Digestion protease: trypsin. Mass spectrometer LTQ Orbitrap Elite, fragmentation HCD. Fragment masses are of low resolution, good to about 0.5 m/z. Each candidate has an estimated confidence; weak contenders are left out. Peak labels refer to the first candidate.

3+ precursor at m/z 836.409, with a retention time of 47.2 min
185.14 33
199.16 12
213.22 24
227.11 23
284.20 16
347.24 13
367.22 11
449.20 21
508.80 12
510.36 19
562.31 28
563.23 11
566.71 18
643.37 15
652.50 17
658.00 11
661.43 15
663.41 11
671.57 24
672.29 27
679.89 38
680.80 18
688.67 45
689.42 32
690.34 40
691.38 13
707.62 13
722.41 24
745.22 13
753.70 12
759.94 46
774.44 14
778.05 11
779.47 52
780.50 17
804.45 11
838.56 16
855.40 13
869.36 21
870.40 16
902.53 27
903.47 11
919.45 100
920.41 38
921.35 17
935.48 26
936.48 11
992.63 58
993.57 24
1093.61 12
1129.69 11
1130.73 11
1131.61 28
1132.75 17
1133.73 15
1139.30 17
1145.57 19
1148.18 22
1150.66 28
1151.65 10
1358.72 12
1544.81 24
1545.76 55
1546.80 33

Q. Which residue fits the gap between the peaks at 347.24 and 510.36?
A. The two peaks differ by 163.12; this matches tyrosine (Y), residue mass 163.06.

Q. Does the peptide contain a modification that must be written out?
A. Yes, it carries oxidation on M6.

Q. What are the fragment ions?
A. 347.24 -> y3+, 510.36 -> y4+, 722.41 -> y6+, 779.47 -> y7+, 935.48 -> y9+, 992.63 -> y10+, 1093.61 -> y11+, 1150.66 -> y12+, 688.67 -> y14++, 1148.18 -> y23++, 213.22 -> b2+, 367.22 -> b4+, 661.43 -> b6+, 774.44 -> b7+, 902.53 -> b8+, 1131.61 -> b11+, 1358.72 -> y14-H2O+, 643.37 -> b6-H2O+, 778.05 -> b16-H2O++, 185.14 -> a2+, 780.50 -> y7+ iso1, 903.47 -> b8+ iso1, 936.48 -> y9+ iso1, 993.57 -> y10+ iso1, 1132.75 -> b11+ iso1, 1151.65 -> y12+ iso1

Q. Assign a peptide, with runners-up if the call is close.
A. VIPGFM[Oxidation]IQGGDPEGTGVGGPDYSIK
Match probability: 0.99